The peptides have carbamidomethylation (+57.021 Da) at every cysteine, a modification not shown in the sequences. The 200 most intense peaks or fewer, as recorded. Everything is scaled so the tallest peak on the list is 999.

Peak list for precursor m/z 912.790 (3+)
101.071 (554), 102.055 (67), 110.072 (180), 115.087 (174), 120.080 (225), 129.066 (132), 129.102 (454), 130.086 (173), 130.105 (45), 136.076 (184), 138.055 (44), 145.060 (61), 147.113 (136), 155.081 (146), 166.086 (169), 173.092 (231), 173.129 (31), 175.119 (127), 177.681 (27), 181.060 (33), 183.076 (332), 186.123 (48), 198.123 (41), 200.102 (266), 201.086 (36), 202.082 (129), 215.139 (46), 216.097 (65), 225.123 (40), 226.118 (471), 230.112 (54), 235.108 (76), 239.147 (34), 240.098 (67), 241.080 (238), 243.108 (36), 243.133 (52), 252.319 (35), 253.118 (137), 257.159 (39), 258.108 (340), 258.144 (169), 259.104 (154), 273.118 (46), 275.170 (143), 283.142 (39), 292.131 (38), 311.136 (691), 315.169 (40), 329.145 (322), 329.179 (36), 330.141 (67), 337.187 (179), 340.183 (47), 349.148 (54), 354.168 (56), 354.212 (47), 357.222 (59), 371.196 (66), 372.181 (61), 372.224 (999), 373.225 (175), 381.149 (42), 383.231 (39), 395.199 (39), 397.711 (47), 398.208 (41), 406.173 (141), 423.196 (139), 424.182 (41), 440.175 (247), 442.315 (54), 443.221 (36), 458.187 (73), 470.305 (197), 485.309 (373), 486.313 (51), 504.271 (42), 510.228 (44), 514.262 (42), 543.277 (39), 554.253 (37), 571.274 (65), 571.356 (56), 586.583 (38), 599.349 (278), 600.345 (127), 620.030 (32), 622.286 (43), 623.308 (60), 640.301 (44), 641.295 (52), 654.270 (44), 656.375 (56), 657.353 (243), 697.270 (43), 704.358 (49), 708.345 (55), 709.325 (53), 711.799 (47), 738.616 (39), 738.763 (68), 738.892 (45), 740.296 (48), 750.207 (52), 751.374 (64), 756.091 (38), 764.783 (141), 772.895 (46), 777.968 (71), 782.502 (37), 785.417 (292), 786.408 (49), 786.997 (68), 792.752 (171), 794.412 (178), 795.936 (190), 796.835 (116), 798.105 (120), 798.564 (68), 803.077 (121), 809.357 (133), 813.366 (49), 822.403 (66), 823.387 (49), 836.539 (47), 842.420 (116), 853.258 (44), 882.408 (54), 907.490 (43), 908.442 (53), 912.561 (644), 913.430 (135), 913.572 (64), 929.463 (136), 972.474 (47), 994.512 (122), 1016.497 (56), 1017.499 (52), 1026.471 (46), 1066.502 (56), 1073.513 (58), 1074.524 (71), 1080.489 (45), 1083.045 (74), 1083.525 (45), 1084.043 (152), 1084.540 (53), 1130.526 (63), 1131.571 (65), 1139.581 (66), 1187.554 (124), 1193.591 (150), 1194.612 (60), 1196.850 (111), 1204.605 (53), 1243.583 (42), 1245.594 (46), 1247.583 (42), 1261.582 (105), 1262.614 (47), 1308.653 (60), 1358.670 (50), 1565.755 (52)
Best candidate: EAQELSQNSAIKQDAQSLHGDIPQK via the M+1 peak
Probability correct: 85%
Modified residues: none
Explained intensity: 39%
Source protein: Nucleolar RNA helicase 2 (DDX21, Q9NR30)
Assignments:
* 101.071 = immonium Q
* 102.055 = a1
* 110.072 = immonium H
* 129.102 = y1-H2O
* 130.086 = y1-NH3
* 130.105 = y1-H2O isotope
* 147.113 = y1
* 173.092 = a2
* 183.076 = b2-H2O
* 201.086 = b2
* 257.159 = y2-H2O
* 258.144 = y2-NH3
* 273.118 = NSA internal
* 275.170 = y2
* 311.136 = b3-H2O
* 329.145 = b3
* 329.179 = y6^2
* 330.141 = SQN internal
* 354.212 = y3-H2O
* 372.224 = y3
* 373.225 = y3 isotope
* 397.711 = y7^2
* 423.196 = LHGD internal
* 440.175 = b4-H2O
* 443.221 = LSQN internal
* 458.187 = b4
* 485.309 = y4
* 486.313 = y4 isotope
* 543.277 = a5
* 554.253 = b5-NH3
* 571.274 = b5
* 640.301 = b6-H2O
* 657.353 = y6
* 794.412 = y7
* 803.077 = y22^3
* 882.408 = b8-H2O
* 907.490 = y8
* 994.512 = y9
* 1074.524 = y20-NH3^2
* 1083.045 = y20^2
* 1139.581 = y21^2
* 1308.653 = y12

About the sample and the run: Taxon: Homo sapiens. Experimental condition: material: peripheral blood mononuclear cells; treatment: inflammatory stimulation; extract: nuclear proteins; method: Q Exactive LC-MS/MS. Digested with trypsin. Fragmentation was carried out by HCD.